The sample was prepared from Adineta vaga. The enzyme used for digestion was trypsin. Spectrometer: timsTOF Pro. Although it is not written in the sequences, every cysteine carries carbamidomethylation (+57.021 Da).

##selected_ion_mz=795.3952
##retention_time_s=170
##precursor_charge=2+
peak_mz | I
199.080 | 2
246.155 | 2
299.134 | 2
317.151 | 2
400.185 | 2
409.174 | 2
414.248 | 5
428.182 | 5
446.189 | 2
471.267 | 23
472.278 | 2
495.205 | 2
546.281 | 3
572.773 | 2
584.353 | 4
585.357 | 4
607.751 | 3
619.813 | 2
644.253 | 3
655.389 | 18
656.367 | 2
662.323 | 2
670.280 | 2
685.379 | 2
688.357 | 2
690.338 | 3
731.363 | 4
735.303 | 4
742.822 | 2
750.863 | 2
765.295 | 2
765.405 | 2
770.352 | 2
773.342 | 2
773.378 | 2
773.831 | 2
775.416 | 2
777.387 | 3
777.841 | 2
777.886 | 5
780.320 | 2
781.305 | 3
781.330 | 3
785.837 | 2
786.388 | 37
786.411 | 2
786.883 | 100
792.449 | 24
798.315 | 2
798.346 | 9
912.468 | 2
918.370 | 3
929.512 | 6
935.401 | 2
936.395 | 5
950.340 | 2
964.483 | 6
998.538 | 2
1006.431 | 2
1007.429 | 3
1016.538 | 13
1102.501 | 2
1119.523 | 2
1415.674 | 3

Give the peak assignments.
y2 +AR	246.16
y4 +PA	414.25
y5 +G	471.27
y6 +I	584.35
y7 +A	655.39
y8 +H	792.45
y9 +H	929.51
y10 +S	1016.54
y14++	731.36
b3 +QST	317.15
b4 +E	446.19
b7 +QSH	798.35
b8 +H	935.40
b9 +A	1006.43
b10 +I	1119.52
b14	1415.67
y8-NH3	775.42
y9-NH3	912.47
y10-H2O	998.54
b3-H2O	299.13
b4-H2O	428.18
b6-NH3	644.25
b7-H2O	780.32
b7-NH3	781.31
b8-NH3	918.37
b9-NH3++	495.21
b10-NH3	1102.50
precursor-H2O++	786.39
precursor-NH3++	786.88
b9 13C	1007.43

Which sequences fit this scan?
QSTEQSHHAIGPAAR
ID confidence: secure, 99%

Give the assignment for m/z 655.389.
The peak at m/z 655.389 is y7: the last 7 residues (AIGPAAR), charge 1+.

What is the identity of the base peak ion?
The peak at m/z 786.883 is precursor-NH3++: the whole peptide after loss of ammonia.

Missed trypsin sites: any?
Zero.